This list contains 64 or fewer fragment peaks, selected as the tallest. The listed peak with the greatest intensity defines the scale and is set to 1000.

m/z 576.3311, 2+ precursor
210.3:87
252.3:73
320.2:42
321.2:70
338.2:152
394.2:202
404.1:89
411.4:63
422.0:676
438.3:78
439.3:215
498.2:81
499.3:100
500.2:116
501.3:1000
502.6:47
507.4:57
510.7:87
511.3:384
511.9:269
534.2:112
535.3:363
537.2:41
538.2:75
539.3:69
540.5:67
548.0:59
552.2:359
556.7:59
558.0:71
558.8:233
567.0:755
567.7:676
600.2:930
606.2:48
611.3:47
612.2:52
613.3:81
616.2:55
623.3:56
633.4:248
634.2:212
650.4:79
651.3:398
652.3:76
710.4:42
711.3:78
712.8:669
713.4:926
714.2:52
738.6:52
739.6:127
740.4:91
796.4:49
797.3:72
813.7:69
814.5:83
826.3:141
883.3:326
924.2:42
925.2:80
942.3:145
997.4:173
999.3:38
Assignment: GPNGLLVYQGK(+6) (99%)
Mods: a heavy SILAC label on K11; Molecular formula: C46[13C]6H84N14O15; Theoretical neutral mass: 1150.6442 Da; Mass error: +3.0 ppm; Bonds covered: 10 of 10; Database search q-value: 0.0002; Species: Mus musculus; Observed mass: 1150.648 Da; Residues the ladder does not order: none
Explained peaks: 338.2 y3 | 501.3 y4 | 600.2 y5 | 713.4 y6 | 826.3 y7 | 883.3 y8 | 997.4 y9 | 499.3 y9 2+ | 548.0 y10 2+ | 439.3 b5 | 552.2 b6 | 651.3 b7 | 814.5 b8 | 942.3 b9 | 999.3 b10 | 320.2 y3-H2O | 321.2 y3-NH3 | 534.2 b6-H2O | 633.4 b7-H2O | 796.4 b8-H2O | 797.3 b8-NH3 | 623.3 a7 | 567.0 parent-H2O 2+ | 652.3 b7 M+1

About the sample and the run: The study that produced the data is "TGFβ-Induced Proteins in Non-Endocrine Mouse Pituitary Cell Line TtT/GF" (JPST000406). This one is from Mus musculus. Experimental condition: strain: TtT/GF; material: cultured cells; silac mix: vehicle (light) and SB431542 TGFβ receptor I inhibitor (heavy); fraction: fraction 23. Proteolysis: trypsin. Note that the instrument was LTQ Orbitrap. MS2 resolution: low (0.5 m/z tolerance).